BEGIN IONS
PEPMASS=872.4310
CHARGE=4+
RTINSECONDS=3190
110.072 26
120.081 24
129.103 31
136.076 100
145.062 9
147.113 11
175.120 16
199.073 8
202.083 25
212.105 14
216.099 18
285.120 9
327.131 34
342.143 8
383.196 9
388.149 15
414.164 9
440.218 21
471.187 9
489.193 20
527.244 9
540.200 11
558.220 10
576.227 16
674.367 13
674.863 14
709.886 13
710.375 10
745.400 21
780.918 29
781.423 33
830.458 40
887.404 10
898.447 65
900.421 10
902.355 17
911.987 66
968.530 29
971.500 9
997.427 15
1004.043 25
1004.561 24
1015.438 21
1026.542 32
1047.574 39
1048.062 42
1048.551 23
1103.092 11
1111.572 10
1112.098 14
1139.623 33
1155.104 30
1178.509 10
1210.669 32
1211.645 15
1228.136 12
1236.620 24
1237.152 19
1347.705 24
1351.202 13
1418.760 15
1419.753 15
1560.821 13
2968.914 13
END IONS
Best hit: SGGADTSPNDLYSQSAIYVAAAHALKPNYSVYR
Probability: 0.99
Elemental formula: C154H232N42O51
Precursor error: +2.8 ppm
Cleavages seen: 22 of 32
Order not shown by the fragments: S1-G2, A4-D5, P8-D10, S13-Q14, P27-Y32
Peak annotations:
- 110.072: imm. H
- 136.076: imm. Y
- 145.062: b2
- 175.120: y1
- 202.083: b3
- 212.105: int. PN
- 216.099: int. SQ
- 327.131: int. PND
- 388.149: b5
- 414.164: int. SPND
- 440.218: int. PNDL
- 471.187: b6-H2O
- 489.193: b6
- 558.220: b7-H2O
- 576.227: b7
- 674.367: y11²⁺
- 674.863: y11²⁺+i
- 709.886: y12²⁺
- 745.400: y13²⁺
- 780.918: y14²⁺
- 781.423: y14²⁺+i
- 830.458: y15²⁺
- 898.447: y7
- 902.355: b10
- 911.987: y16²⁺
- 968.530: y17²⁺
- 997.427: b11-H2O
- 1004.043: y18²⁺
- 1015.438: b11
- 1026.542: y8
- 1047.574: y19²⁺
- 1103.092: y20-NH3²⁺
- 1139.623: y9
- 1155.104: y21²⁺
- 1178.509: b12
- 1210.669: y10
- 1228.136: y22-NH3²⁺
- 1347.705: y11
- 1418.760: y12
- 1419.753: y12+i
- 1560.821: y14

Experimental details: Biological source: Triticum aestivum. Sample conditions: material: protoplasts; genotype: transient expression of TaSGT1-GFP; treatment: bait TaSGT1-GFP; time: 16 h after transfection; extract: immunoprecipitation eluate. The protease used was trypsin. Fragmentation was carried out by HCD.